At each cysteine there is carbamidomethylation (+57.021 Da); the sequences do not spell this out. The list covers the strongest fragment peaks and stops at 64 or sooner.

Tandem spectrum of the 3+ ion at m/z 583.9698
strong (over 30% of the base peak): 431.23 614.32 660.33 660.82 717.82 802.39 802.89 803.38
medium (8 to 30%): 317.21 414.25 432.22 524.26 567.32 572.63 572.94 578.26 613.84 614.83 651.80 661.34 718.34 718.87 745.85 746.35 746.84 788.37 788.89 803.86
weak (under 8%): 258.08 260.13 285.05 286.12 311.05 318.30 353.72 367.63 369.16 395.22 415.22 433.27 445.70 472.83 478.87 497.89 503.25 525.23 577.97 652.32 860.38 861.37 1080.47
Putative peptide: RTHEPIRNEADNGLK, 0.99
Modifications: none; Mass error: -2.4 ppm; Intensity explained: 55%; Bonds covered: 10 of 14; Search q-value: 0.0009; Measured neutral mass: 1748.888 Da; Residues whose order the peaks leave open: R1-H3, I6-R7, A10-D11
Peak identities: 311.05 -> b5^2, 317.21 -> y3, 395.22 -> b3, 414.25 -> y4-NH3, 415.22 -> y4-NH3 13C, 431.23 -> y4, 445.70 -> b7^2, 503.25 -> b8^2, 524.26 -> b4, 525.23 -> b4 13C, 567.32 -> b9^2, 578.26 -> precursor-H2O^3, 614.32 -> y11^2, 651.80 -> b11-NH3^2 or b11-H2O^2, 660.33 -> b11^2, 717.82 -> b12^2, 745.85 -> b13^2, 746.35 -> y7, 788.37 -> y14-H2O^2, 802.89 -> b14^2, 860.38 -> y8

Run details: The sample derives from Acidithiobacillus caldus. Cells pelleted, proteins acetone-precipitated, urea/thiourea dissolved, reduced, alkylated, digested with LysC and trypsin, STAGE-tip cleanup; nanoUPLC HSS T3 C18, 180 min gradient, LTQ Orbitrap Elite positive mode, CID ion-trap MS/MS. Conditions of this sample: material: planktonic cells. Proteins were proteolysed with trypsin. Note that the instrument was LTQ Orbitrap Elite. Expect fragment mass errors of up to 0.5 m/z.